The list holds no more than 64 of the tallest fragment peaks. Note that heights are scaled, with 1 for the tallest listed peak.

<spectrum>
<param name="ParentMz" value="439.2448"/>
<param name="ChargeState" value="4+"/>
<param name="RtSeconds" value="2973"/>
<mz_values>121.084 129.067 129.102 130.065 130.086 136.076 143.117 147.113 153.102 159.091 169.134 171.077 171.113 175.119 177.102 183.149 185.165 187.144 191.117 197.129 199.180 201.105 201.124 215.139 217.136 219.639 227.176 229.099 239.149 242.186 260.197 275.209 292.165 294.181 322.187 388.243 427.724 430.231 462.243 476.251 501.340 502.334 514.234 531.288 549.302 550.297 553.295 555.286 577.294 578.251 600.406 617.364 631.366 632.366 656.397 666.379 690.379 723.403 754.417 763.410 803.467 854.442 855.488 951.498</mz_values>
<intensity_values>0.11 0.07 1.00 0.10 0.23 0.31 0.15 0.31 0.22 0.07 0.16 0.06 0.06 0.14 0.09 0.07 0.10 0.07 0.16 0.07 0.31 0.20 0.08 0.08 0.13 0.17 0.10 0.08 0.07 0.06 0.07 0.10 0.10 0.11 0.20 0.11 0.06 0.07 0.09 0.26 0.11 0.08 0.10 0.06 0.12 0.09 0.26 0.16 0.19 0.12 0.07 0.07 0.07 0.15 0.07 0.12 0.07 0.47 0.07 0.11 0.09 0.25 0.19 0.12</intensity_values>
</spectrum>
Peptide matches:
#1 IIKVDSFPMGIDYKK: confident, 99%
Molecular formula: C82H132N18O22S; Theoretical neutral mass: 1752.9484 Da; Order taken from the database: K3-S6
What each peak is: 129.10 -> y1-H2O, 130.09 -> y1-NH3, 136.08 -> immonium Y, 147.11 -> y1, 169.13 -> b3-H2O^2, 199.18 -> a2, 219.64 -> y3^2, 227.18 -> b2, 275.21 -> y2, 427.72 -> y7^2, 430.23 -> int(KVDS), 476.25 -> y8^2, 514.23 -> int(PMGID), 553.30 -> y4, 656.40 -> b6, 666.38 -> y5, 723.40 -> y6, 803.47 -> b7, 854.44 -> y7, 951.50 -> y8

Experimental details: Derived from Maribacter sp. MAR_2009_72. Peptides were generated by digestion with trypsin. Fragment spectra were generated by HCD and measured on Q Exactive HF.